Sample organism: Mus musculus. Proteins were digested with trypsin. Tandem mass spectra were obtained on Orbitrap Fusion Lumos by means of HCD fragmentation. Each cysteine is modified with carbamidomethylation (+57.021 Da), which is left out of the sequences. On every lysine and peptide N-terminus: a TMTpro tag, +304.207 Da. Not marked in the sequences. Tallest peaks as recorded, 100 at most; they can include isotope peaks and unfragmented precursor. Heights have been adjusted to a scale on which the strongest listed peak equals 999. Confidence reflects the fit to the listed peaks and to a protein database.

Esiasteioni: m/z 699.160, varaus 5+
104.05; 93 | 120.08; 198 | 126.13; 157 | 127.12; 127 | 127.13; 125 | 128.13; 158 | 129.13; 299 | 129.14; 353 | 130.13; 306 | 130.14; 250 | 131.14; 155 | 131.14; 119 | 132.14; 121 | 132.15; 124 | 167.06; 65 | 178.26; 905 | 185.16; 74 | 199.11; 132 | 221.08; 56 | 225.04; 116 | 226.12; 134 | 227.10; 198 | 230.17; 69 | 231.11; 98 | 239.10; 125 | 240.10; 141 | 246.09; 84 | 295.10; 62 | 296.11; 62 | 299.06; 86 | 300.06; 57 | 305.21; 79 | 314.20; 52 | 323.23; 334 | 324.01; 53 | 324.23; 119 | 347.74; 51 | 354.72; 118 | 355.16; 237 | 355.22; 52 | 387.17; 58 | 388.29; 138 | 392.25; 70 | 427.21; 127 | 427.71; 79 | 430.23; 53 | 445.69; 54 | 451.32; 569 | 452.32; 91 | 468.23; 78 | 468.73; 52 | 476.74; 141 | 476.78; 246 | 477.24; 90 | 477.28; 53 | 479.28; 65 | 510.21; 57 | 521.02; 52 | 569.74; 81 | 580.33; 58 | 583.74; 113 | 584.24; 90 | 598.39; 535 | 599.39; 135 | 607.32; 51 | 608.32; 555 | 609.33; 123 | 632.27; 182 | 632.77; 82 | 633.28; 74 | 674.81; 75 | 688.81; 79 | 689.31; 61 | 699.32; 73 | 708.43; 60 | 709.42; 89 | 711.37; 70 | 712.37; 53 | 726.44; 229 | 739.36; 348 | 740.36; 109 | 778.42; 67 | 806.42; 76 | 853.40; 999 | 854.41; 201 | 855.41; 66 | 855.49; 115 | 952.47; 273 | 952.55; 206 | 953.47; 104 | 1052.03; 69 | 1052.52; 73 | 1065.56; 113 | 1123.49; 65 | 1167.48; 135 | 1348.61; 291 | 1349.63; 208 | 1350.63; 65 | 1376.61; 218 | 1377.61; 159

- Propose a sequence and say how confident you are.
  SSEMNVLVPQDDDYREFPIPEQFK, very strong

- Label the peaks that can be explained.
  853.40 b5+, 451.32 y1+, 608.32 b3+, 598.39 y2+, 129.14 tag reporter, 739.36 b4+, 130.13 tag reporter, 129.13 tag reporter, 952.47 b6+, 130.14 tag reporter, 476.78 y5++, 355.16 internal-PEQ, 726.44 y3+, 952.55 y5+, 854.41 b5+ isotope, 227.10 internal-PE, 120.08 imm. F, 128.13 tag reporter, 126.13 tag reporter, 131.14 tag reporter, 599.39 y2+ isotope, 226.12 internal-PQ, 199.11 internal-PE-CO, 127.12 tag reporter, 127.13 tag reporter, 132.15 tag reporter, 609.33 b3+ isotope, 132.14 tag reporter, 131.14 tag reporter, 855.49 y4+, 1065.56 b7+, 740.36 b4+ isotope, 104.05 imm. M, 452.32 y1+ isotope, 709.42 y3-NH3+, 246.09 internal-MN, 305.21 cleaved tag, 1052.52 y14++ isotope, 392.25 b1+, 711.37 a4+, 1052.03 y14++, 855.41 b5+ 2nd isotope, 479.28 b2+, 580.33 a3+, 712.37 internal-PIPEQF, 477.28 y5++ isotope

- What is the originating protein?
  Adenylyl cyclase-associated protein 2 (Cap2, Q9CYT6), residues 436 to 459.

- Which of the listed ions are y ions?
  y1, y2, y3, y4, y5 and y14.

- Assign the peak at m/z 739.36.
  The identity of the m/z 739.36 peak is b4+: the first 4 residues (SSEM), charge 1+.